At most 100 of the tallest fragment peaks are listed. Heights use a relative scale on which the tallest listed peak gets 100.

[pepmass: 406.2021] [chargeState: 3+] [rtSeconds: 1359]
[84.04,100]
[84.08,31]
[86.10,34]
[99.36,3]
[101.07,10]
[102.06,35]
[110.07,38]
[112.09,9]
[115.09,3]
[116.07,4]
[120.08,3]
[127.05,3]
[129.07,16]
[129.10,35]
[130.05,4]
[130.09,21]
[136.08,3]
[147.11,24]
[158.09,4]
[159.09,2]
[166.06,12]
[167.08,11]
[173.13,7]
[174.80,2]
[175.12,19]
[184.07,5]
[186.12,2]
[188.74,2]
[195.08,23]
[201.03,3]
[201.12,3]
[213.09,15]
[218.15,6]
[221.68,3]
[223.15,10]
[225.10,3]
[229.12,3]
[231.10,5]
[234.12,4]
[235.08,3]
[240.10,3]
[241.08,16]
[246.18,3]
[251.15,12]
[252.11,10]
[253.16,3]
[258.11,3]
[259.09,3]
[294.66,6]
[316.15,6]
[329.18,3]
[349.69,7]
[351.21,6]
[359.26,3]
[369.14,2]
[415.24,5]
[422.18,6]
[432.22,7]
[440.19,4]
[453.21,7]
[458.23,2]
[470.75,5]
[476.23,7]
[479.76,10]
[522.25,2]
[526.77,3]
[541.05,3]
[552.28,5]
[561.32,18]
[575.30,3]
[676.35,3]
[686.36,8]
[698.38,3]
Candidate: EEEQLRQER
Posterior probability: 99%
Could also be: -
PTMs: none
Precursor error: +0.1 ppm
Matched intensity: 38%
Backbone bonds with an ion: 6 of 8
Precursor neutral mass: 1215.584 Da
Annotated peaks: 84.04 [E-H2O immonium]; 86.10 [L/I immonium]; 101.07 [Q immonium]; 102.06 [a1]; 112.09 [R-NH3 immonium]; 158.09 [y1-NH3]; 175.12 [y1]; 231.10 [a2]; 241.08 [b2-H2O]; 259.09 [b2]; 294.66 [y4++]; 351.21 [y5++]; 415.24 [y6++]; 432.22 [y3]; 470.75 [y7-H2O++]; 479.76 [y7++]

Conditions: Sample from Homo sapiens. Recorded for this sample: material: reconstructed human epidermis; treatment: phthalic anhydride (13C). Enzyme used for proteolysis: trypsin. The mass spectrometer was Q Exactive HF.